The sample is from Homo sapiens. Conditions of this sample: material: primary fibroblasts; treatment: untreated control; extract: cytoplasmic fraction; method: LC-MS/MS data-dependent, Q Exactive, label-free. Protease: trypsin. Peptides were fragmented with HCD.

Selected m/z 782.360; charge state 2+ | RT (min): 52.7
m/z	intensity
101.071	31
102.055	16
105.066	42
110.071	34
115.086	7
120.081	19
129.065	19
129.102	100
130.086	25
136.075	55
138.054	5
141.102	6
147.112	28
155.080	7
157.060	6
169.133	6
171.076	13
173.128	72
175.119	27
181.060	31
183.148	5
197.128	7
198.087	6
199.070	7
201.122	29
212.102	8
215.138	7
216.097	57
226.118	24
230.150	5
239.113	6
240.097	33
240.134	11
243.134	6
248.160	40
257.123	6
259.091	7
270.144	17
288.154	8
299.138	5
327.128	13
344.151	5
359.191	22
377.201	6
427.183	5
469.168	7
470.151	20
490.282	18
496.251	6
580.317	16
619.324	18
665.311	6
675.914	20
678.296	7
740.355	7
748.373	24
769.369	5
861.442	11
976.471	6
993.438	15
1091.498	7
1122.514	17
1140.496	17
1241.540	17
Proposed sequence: SQQQDDIEELETK with an M+1 precursor (favoured) / SQQQ[Deamidated]DDIEELETK (outside chance)
Protein match: Serine/threonine-protein kinase WNK1 (WNK1, Q9H4A3)
Species: Homo sapiens
Neutral mass: 1562.705 Da (M+1 peak)
What each peak is (top candidate): y1 147.112 | y2 248.160 | y3 377.201 | y4 490.282 | y5 619.324 | y6 748.373 | y7 861.442 | y8 976.471 | y9 1091.498 | b2 216.097 | b3 344.151 | y1-H2O 129.102 | y1-NH3 130.086 | y2-H2O 230.150 | y3-H2O 359.191 | y11-H2O(2+) 665.311 | b2-H2O 198.087 | b2-NH3 199.070 | b3-NH3 327.128 | Q immonium 101.071 | E immonium 102.055